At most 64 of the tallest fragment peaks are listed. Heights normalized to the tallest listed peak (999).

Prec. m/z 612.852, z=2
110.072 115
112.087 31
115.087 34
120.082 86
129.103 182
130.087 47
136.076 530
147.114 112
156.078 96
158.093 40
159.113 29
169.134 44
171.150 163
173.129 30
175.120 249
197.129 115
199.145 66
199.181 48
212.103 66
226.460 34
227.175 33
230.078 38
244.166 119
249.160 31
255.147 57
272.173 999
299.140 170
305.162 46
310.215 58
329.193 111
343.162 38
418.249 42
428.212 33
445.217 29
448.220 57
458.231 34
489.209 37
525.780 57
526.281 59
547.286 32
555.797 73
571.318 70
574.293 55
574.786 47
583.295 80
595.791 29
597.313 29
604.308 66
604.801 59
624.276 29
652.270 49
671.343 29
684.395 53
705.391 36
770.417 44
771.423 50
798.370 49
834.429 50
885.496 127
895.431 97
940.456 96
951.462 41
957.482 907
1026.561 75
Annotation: 110.072 Imm-H, 156.078 y1, 171.150 a2, 199.145 b2, 428.212 b4, 458.231 y4, 571.318 y5, 684.395 y6, 1026.561 y9
Suggested sequence: VVNDILLSSKH 90%
Chemical formula: C54H93N15O17
Theoretical neutral mass: 1223.6874 Da
Neutral mass: 1223.689 Da
Residues the ladder does not order: N3-D4, S8-K10

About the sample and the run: Protein cleavage by trypsin. Fragmentation mode: HCD.